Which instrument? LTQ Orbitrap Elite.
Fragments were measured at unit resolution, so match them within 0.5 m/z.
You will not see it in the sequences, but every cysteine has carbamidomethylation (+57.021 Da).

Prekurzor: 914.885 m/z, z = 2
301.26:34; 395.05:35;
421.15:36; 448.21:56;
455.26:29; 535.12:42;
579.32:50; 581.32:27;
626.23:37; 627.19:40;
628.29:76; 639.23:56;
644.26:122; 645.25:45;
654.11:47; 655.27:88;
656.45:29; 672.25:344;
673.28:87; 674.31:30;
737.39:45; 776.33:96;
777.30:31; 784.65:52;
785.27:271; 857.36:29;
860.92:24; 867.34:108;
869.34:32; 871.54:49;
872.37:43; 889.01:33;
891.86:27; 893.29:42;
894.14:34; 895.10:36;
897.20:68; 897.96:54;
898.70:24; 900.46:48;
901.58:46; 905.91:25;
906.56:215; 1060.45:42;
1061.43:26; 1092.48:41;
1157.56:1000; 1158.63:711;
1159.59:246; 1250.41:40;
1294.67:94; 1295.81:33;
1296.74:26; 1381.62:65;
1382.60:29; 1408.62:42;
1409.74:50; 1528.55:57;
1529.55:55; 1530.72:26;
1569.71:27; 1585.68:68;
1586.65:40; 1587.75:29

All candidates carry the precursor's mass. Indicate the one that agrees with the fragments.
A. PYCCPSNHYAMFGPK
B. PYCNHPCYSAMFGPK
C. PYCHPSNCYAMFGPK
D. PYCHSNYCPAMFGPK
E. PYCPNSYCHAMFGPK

B
Totals of matched b and y ions: 12 for A, 19 for B, 12 for C, 12 for D and 12 for E.

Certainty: very strong
Identified fragments: y3 = 301.26, y4 = 448.21, y5 = 579.32, y7 = 737.39, y8 = 900.46, y9 = 1060.45, y10 = 1157.56, y11 = 1294.67, y12 = 1408.62, y13²⁺ = 785.27, b3 = 421.15, b4 = 535.12, b5 = 672.25, b8 = 1092.48, b10 = 1250.41, b11 = 1381.62, b12 = 1528.55, b13 = 1585.68, b5-NH3 = 655.27, a5 = 644.26, parent-H2O²⁺ = 905.91, b5-NH3+i = 656.45, b5+i = 673.28, y9+i = 1061.43, y10+i = 1158.63, y11+i = 1295.81, b11+i = 1382.60, b12+i = 1529.55, b13+i = 1586.65